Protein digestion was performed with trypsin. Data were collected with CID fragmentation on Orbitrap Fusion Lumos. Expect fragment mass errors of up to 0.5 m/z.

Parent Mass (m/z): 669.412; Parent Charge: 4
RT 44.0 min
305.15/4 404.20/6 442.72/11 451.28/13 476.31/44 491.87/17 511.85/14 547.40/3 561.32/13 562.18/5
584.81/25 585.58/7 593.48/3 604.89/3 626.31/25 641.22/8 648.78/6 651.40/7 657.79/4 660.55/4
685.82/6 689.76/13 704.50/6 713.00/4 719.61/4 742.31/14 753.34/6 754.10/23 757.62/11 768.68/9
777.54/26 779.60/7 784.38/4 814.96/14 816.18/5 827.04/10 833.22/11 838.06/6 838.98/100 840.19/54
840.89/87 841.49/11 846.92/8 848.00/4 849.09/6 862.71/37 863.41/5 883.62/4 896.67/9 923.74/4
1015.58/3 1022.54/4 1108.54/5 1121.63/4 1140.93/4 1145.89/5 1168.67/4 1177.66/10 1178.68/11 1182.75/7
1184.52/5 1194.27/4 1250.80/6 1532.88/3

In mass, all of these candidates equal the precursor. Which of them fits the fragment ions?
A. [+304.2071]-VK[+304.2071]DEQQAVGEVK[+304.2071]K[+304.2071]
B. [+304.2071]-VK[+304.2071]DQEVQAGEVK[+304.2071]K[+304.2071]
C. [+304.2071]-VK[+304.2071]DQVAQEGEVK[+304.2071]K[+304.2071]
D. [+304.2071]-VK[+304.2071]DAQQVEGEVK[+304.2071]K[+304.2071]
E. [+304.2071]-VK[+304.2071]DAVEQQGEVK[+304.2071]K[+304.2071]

E; [+304.2071]-VK[+304.2071]DAVEQQGEVK[+304.2071]K[+304.2071]. Matched b and y ions per candidate: 16 for A, 15 for B, 17 for C, 18 for D and 25 for E.

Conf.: high
What each peak is:
404.20 → b(1)
442.72 → y(2) 2+
451.28 → y(1)
476.31 → b(3) 2+
491.87 → y(3) 2+
511.85 → b(4) 2+
561.32 → b(5) 2+
584.81 → y(5) 2+
626.31 → b(6) 2+
648.78 → y(6) 2+
689.76 → b(7) 2+
713.00 → y(7) 2+
742.31 → b(12) 3+
754.10 → b(8) 2+
768.68 → y(8)-H2O 2+
777.54 → y(8) 2+
827.04 → y(9) 2+
838.06 → b(10)-H2O 2+
846.92 → b(10) 2+
862.71 → y(10) 2+
883.62 → y(2)
896.67 → b(11) 2+
923.74 → a(3)
1022.54 → b(4)
1121.63 → b(5)
1168.67 → y(5)
1250.80 → b(6)